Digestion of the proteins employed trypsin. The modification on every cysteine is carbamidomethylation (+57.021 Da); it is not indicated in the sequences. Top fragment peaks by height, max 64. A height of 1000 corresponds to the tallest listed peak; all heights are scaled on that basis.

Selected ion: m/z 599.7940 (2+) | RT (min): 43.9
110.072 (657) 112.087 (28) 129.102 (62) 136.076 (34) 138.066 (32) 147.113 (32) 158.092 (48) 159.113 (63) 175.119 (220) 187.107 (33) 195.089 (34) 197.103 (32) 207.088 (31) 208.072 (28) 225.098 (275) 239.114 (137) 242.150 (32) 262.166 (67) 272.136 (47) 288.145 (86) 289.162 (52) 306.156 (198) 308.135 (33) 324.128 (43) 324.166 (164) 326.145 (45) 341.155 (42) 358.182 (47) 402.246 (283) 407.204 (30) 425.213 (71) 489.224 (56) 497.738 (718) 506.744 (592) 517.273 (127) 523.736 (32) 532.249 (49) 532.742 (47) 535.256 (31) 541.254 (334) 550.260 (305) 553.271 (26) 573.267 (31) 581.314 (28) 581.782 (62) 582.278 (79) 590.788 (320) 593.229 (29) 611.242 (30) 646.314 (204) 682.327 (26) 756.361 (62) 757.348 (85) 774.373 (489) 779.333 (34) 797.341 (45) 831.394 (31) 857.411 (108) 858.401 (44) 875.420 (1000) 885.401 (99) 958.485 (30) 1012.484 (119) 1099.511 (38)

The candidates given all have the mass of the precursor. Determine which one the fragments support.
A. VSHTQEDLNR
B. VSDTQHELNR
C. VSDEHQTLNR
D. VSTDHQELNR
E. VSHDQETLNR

VSHTQEDLNR, option A. For the b and y ions, the match counts are 16 for A, 9 for B, 9 for C, 9 for D and 11 for E.

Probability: 0.99
Fragment assignments:
* 110.072 = imm H
* 112.087 = imm R-17
* 158.092 = y1-17
* 159.113 = a2
* 175.119 = y1
* 187.107 = b2
* 197.103 = internal-SH-28
* 207.088 = internal-SH-18
* 225.098 = internal-SH
* 239.114 = internal-HT
* 272.136 = y2-17
* 289.162 = y2
* 306.156 = b3-18
* 308.135 = internal-SHT-18
* 324.166 = b3
* 326.145 = internal-SHT
* 402.246 = y3
* 407.204 = b4-18
* 425.213 = b4
* 497.738 = y8-18^2+
* 506.744 = y8^2+
* 517.273 = y4
* 535.256 = b5-18
* 541.254 = y9-18^2+
* 550.260 = y9^2+
* 553.271 = b5
* 590.788 = p-18^2+
* 646.314 = y5
* 756.361 = y6-18
* 757.348 = y6-17
* 774.373 = y6
* 779.333 = b7-18
* 797.341 = b7
* 857.411 = y7-18
* 858.401 = y7-17
* 875.420 = y7
* 1012.484 = y8
* 1099.511 = y9